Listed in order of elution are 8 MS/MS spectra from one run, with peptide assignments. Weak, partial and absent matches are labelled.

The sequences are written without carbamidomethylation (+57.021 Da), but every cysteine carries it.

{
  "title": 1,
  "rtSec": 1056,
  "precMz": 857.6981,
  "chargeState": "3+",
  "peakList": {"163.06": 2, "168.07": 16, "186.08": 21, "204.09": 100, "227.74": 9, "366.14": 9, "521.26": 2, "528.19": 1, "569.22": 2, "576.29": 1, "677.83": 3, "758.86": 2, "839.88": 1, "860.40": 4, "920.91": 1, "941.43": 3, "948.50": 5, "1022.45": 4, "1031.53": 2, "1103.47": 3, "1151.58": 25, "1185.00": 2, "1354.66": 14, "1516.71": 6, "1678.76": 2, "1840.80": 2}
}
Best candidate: none found

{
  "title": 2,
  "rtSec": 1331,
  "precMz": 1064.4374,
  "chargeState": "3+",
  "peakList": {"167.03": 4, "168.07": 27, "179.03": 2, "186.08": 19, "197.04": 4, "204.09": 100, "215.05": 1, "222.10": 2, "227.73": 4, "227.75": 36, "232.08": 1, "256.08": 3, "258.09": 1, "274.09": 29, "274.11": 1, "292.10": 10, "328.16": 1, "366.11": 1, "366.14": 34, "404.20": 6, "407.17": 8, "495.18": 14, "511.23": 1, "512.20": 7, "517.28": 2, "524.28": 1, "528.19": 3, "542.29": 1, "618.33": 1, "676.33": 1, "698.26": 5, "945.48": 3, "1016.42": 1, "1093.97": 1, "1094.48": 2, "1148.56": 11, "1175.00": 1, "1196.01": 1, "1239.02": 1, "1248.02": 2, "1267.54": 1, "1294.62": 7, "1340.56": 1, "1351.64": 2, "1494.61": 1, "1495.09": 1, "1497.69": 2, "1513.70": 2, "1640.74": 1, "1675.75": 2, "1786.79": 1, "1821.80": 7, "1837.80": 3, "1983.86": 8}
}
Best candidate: GGNVTLPCK with an N-glycan of about 2246 Da, composition not settled, probability 90%
Fragment assignments:
| m/z | ion |
|---|---|
| 404.20 | y3 +PCK |
| 517.28 | y4 +L |
| 618.33 | y5 +T |
| 328.16 | b4 |
| 542.29 | b6 +TL |
| 524.28 | b6-H2O |
| 168.07 | HexNAc-2H2O |
| 186.08 | HexNAc-H2O |
| 204.09 | HexNAc |
| 274.09 | NeuAc-H2O |
| 292.10 | NeuAc |
| 366.14 | HexHexNAc |
| 528.19 | Hex2HexNAc |
| 676.33 | Y2^2 |
| 945.48 | Y0 |
| 1148.56 | Y1 |
| 1351.64 | Y2 |
| 1513.70 | Y3 |
| 1675.75 | Y4 |
| 1837.80 | Y5 |
| 258.09 | int. PC |

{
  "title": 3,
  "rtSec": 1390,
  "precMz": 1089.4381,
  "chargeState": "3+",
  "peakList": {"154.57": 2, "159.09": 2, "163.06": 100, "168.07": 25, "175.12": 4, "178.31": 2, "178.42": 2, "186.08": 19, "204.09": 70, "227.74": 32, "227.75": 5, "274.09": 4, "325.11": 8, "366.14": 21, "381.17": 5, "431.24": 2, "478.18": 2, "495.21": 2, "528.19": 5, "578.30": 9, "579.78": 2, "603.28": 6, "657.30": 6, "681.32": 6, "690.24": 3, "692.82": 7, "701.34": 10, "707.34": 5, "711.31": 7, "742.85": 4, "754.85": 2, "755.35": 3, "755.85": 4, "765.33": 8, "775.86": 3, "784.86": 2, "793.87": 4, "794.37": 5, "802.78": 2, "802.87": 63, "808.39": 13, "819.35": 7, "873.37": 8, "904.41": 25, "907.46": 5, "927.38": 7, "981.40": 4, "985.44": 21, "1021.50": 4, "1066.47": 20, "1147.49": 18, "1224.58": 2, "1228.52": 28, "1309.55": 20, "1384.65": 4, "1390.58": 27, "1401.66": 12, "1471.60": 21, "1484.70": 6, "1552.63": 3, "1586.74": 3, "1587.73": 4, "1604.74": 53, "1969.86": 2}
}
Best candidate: WGHNVTEFQQR with an N-glycan of about 1865 Da, composition not settled, probability 90%
Fragment assignments:
| m/z | ion |
|---|---|
| 175.12 | y1 +R |
| 431.24 | y3 +QQ |
| 578.30 | y4 +F |
| 707.34 | y5 +E |
| 808.39 | y6 +T |
| 907.46 | y7 +V |
| 1021.50 | y8 +N |
| 579.78 | y9^2 +H |
| 381.17 | b3 +WGH |
| 495.21 | b4 +N |
| 478.18 | b4-NH3 |
| 168.07 | HexNAc-2H2O |
| 186.08 | HexNAc-H2O |
| 204.09 | HexNAc |
| 366.14 | HexHexNAc |
| 528.19 | Hex2HexNAc |
| 603.28 | Y2^3 |
| 657.30 | Y3^3 |
| 701.34 | Y0^2 |
| 711.31 | Y4^3 |
| 765.33 | Y5^3 |
| 802.87 | Y1^2 |
| 904.41 | Y2^2 |
| 985.44 | Y3^2 |
| 1066.47 | Y4^2 |
| 1147.49 | Y5^2 |
| 1401.66 | Y0 |
| 1604.74 | Y1 |
| 159.09 | Imm-W |

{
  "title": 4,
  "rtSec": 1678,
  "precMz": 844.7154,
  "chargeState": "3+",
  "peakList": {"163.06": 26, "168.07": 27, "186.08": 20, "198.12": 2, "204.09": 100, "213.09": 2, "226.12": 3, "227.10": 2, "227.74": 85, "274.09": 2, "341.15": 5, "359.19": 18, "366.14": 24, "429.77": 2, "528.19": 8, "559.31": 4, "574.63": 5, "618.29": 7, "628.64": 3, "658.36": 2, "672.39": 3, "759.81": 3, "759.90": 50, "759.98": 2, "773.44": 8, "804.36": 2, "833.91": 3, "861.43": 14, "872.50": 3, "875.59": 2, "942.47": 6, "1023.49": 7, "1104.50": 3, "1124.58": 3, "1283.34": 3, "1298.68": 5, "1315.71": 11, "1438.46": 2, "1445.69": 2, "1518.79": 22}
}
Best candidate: VN[Glycan:HexNAc2Hex5]ETVTITVPDK, probability 90%
Fragment assignments:
| m/z | ion |
|---|---|
| 359.19 | y3 +PDK |
| 559.31 | y5 +TV |
| 672.39 | y6 +I |
| 773.44 | y7 +T |
| 872.50 | y8 +V |
| 168.07 | HexNAc-2H2O |
| 186.08 | HexNAc-H2O |
| 204.09 | HexNAc |
| 366.14 | HexHexNAc |
| 528.19 | Hex2HexNAc |
| 574.63 | Y2^3 |
| 628.64 | Y3^3 |
| 658.36 | Y0^2 |
| 759.90 | Y1^2 |
| 861.43 | Y2^2 |
| 942.47 | Y3^2 |
| 1023.49 | Y4^2 |
| 1104.50 | Y5^2 |
| 1315.71 | Y0 |
| 1518.79 | Y1 |
| 213.09 | int. PD |

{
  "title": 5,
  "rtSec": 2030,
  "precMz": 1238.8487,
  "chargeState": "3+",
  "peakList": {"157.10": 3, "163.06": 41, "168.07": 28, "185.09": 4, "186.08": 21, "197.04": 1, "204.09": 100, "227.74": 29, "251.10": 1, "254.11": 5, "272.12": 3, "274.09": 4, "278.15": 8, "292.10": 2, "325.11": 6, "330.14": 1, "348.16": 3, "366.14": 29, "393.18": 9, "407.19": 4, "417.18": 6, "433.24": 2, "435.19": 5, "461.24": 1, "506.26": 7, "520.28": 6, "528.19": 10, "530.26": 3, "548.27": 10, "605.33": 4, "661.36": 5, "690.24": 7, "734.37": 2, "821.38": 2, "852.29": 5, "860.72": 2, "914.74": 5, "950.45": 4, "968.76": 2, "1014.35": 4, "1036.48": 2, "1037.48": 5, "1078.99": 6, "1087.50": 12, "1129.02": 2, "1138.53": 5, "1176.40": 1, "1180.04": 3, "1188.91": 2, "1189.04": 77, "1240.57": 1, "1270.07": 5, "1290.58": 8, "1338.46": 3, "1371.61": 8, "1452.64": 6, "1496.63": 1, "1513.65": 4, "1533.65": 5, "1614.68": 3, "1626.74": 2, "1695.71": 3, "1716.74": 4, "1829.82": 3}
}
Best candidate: SPSYIICNTTSSEEVLDMK plus an N-glycan near 1541 Da; its composition is open, probability 90%
Fragment assignments:
| m/z | ion |
|---|---|
| 278.15 | y2 +MK |
| 393.18 | y3 +D |
| 506.26 | y4 +L |
| 605.33 | y5 +V |
| 734.37 | y6 +E |
| 950.45 | y8 +SE |
| 1037.48 | y9 +S |
| 1138.53 | y10 +T |
| 1513.65 | y13 +CNT |
| 1626.74 | y14 +I |
| 185.09 | b2 +SP |
| 272.12 | b3 +S |
| 435.19 | b4 +Y |
| 548.27 | b5 +I |
| 661.36 | b6 +I |
| 821.38 | b7 +C |
| 1036.48 | b9 +NT |
| 1496.63 | y13-NH3 |
| 254.11 | b3-H2O |
| 417.18 | b4-H2O |
| 530.26 | b5-H2O |
| 157.10 | a2 |
| 407.19 | a4 |
| 520.28 | a5 |
| 168.07 | HexNAc-2H2O |
| 186.08 | HexNAc-H2O |
| 204.09 | HexNAc |
| 366.14 | HexHexNAc |
| 528.19 | Hex2HexNAc |
| 860.72 | Y2^3 |
| 914.74 | Y3^3 |
| 968.76 | Y4^3 |
| 1087.50 | Y0^2 |
| 1189.04 | Y1^2 |
| 1290.58 | Y2^2 |
| 1371.61 | Y3^2 |
| 1452.64 | Y4^2 |
| 1533.65 | Y5^2 |
| 251.10 | int. SY |
| 330.14 | int. PSY-H2O |
| 348.16 | int. PSY |
| 461.24 | int. PSYI |

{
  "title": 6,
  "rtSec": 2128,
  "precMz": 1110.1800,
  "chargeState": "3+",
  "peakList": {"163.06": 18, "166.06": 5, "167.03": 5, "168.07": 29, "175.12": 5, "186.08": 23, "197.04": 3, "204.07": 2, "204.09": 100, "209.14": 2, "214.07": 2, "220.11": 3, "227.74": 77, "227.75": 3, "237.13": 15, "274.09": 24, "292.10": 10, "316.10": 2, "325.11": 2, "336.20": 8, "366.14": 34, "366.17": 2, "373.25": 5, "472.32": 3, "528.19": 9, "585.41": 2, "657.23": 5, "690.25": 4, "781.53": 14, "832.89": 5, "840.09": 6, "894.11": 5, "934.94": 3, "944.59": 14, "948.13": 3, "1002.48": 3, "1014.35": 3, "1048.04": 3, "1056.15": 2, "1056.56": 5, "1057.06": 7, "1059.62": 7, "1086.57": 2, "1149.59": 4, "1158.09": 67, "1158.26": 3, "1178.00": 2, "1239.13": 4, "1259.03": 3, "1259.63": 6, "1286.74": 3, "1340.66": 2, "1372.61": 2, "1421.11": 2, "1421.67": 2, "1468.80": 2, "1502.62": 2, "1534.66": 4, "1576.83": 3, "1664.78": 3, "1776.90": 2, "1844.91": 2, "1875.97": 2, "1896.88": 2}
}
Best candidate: VHVNSSSDNLDYPVLVVVR plus an N-glycan near 1216 Da; its composition is open, probability 90%
Fragment assignments:
| m/z | ion |
|---|---|
| 175.12 | y1 +R |
| 373.25 | y3 +VV |
| 472.32 | y4 +V |
| 585.41 | y5 +L |
| 781.53 | y7 +PV |
| 944.59 | y8 +Y |
| 1059.62 | y9 +D |
| 1286.74 | y11 +NL |
| 1776.90 | y16 |
| 1875.97 | y17 +V |
| 237.13 | b2 +VH |
| 336.20 | b3 +V |
| 209.14 | a2 |
| 168.07 | HexNAc-2H2O |
| 186.08 | HexNAc-H2O |
| 204.09 | HexNAc |
| 366.14 | HexHexNAc |
| 528.19 | Hex2HexNAc |
| 840.09 | Y2^3 |
| 894.11 | Y3^3 |
| 948.13 | Y4^3 |
| 1056.56 | Y0^2 |
| 1158.09 | Y1^2 |
| 1259.63 | Y2^2 |
| 1340.66 | Y3^2 |
| 1057.06 | Y0^2 M+1 |

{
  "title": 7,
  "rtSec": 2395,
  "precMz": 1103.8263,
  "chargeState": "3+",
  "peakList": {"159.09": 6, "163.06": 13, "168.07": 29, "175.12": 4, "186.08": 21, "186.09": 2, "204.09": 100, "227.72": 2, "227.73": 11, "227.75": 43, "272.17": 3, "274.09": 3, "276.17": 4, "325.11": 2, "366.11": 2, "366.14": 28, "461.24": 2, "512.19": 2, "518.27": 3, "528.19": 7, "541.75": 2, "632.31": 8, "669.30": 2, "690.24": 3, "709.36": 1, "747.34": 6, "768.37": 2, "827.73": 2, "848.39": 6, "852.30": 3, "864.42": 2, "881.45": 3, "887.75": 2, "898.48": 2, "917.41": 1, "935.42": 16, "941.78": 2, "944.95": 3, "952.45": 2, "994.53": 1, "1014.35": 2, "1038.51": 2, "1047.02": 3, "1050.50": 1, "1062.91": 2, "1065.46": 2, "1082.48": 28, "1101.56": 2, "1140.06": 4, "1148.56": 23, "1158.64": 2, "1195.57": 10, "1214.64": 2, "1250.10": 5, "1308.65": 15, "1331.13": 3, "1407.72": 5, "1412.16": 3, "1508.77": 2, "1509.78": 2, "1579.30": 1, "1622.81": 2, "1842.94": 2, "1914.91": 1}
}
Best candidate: GLWNNTVLIFSTDNGGQTR, glycosylated (about 1216 Da of glycan, composition uncertain), probability 90%
Fragment assignments:
| m/z | ion |
|---|---|
| 175.12 | y1 +R |
| 276.17 | y2 +T |
| 461.24 | y4 +GQ |
| 518.27 | y5 +G |
| 632.31 | y6 +N |
| 747.34 | y7 +D |
| 848.39 | y8 +T |
| 935.42 | y9 +S |
| 1082.48 | y10 +F |
| 541.75 | y10^2 |
| 1195.57 | y11 +I |
| 1308.65 | y12 +L |
| 1407.72 | y13 +V |
| 1508.77 | y14 +T |
| 1622.81 | y15 +N |
| 898.48 | b8 |
| 1158.64 | b10 +IF |
| 917.41 | y9-H2O |
| 1065.46 | y10-NH3 |
| 669.30 | b6-NH3 |
| 768.37 | b7-NH3 |
| 881.45 | b8-NH3 |
| 994.53 | b9-NH3 |
| 168.07 | HexNAc-2H2O |
| 186.08 | HexNAc-H2O |
| 204.09 | HexNAc |
| 366.14 | HexHexNAc |
| 528.19 | Hex2HexNAc |
| 887.75 | Y3^3 |
| 941.78 | Y4^3 |
| 1047.02 | Y0^2 |
| 1148.56 | Y1^2 |
| 1250.10 | Y2^2 |
| 1331.13 | Y3^2 |
| 1412.16 | Y4^2 |
| 186.09 | int. GQ |
| 159.09 | Imm-W |
| 1509.78 | y14 M+1 |

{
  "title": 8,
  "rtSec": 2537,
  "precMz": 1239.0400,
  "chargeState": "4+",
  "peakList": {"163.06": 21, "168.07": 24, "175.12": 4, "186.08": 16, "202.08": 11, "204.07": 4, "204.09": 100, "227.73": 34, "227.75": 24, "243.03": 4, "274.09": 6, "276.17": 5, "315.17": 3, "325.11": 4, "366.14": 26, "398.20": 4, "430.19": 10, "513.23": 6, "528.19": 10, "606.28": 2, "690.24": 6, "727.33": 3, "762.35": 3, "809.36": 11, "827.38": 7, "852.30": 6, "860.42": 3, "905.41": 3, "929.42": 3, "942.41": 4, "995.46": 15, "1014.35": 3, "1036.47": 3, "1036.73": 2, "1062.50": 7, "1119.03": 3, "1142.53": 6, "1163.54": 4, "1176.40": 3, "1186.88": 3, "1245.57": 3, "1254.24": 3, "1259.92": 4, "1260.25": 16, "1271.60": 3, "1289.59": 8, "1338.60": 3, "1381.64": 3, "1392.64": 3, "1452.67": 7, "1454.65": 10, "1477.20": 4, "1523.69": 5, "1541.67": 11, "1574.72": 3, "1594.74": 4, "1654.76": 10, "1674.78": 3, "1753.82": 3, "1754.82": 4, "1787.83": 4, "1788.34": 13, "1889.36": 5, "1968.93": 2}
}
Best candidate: SNLDPSNVDSLFYAAQSSQVLSGCEISVSN[Glycan:HexNAc2Hex6]ETR, probability 90%
Fragment assignments:
| m/z | ion |
|---|---|
| 175.12 | y1 +R |
| 276.17 | y2 +T |
| 606.28 | y5 +SNE |
| 1338.60 | y12 |
| 202.08 | b2 +SN |
| 315.17 | b3 +L |
| 430.19 | b4 +D |
| 827.38 | b8 |
| 942.41 | b9 +D |
| 1142.53 | b11 +SL |
| 1289.59 | b12 +F |
| 1452.67 | b13 +Y |
| 1523.69 | b14 +A |
| 1594.74 | b15 +A |
| 1271.60 | b12-H2O |
| 168.07 | HexNAc-2H2O |
| 186.08 | HexNAc-H2O |
| 204.09 | HexNAc |
| 366.14 | HexHexNAc |
| 528.19 | Hex2HexNAc |
| 1036.47 | Y3^4 |
| 1259.92 | Y1^3 |
| 1381.64 | Y3^3 |
| 1787.83 | Y0^2 |
| 1889.36 | Y1^2 |
| 398.20 | int. PSNV |
| 513.23 | int. PSNVD |
| 1036.73 | Y3^4 M+1 |
| 1260.25 | Y1^3 M+1 |
| 1788.34 | Y0^2 M+1 |

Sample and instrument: Protein digestion was performed with trypsin. The experiment used HCD for fragmentation.